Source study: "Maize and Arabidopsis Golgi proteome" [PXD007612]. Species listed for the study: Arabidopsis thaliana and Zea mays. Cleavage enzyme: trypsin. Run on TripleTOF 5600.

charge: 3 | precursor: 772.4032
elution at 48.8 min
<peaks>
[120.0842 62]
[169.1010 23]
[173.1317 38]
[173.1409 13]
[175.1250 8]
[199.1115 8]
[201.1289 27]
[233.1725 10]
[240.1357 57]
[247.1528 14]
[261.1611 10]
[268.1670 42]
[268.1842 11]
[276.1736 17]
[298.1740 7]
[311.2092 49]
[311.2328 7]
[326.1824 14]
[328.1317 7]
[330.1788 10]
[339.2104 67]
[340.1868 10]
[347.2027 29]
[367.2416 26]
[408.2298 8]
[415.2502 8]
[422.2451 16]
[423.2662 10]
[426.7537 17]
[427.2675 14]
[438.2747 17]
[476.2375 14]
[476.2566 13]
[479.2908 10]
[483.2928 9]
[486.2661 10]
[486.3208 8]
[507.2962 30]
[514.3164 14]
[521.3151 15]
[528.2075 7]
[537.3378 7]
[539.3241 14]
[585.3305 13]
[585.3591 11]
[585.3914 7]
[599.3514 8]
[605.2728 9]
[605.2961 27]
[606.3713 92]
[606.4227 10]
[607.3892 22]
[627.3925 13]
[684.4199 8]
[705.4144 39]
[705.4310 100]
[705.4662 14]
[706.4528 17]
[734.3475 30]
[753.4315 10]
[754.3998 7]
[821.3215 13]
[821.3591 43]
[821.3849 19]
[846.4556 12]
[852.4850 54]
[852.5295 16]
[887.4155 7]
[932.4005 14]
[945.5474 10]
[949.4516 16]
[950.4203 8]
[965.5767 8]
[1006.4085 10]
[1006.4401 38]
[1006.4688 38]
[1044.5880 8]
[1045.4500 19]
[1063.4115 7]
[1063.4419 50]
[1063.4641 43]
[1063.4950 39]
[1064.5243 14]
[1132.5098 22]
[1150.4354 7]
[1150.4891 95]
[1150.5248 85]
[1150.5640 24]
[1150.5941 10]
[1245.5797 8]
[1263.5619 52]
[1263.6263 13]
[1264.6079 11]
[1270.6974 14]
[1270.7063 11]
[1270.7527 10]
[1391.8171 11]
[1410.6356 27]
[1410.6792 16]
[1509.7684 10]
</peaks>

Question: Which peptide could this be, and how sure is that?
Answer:
  TVPAAVPAVVFLSGGQSEEEATR, confident

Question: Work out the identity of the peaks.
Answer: a2 173.13, y1 175.13, b2 201.13, internal PAA 240.14, internal VPA 268.17, y2 276.17, b3 298.17, y3-NH3 330.18, y3 347.20, b5-H2O 422.25, y4 476.24, internal PAAVPA 507.30, b6-H2O 521.32, b6 539.32, y5 605.30, internal PAVVFL 627.39, y6 734.35, y7 821.36, y8-NH3 932.40, y8 949.45, y9 1006.44, y10-H2O 1045.45, y10 1063.46, y11-H2O 1132.51, y11 1150.49, y12-H2O 1245.58, y12 1263.56, y13 1410.64, y14 1509.77

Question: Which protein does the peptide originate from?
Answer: Fructose-bisphosphate aldolase (ALF_1, A0A8J8XI35, Zea mays), residues 254 to 276 (not unique: other genes encoding it, 2).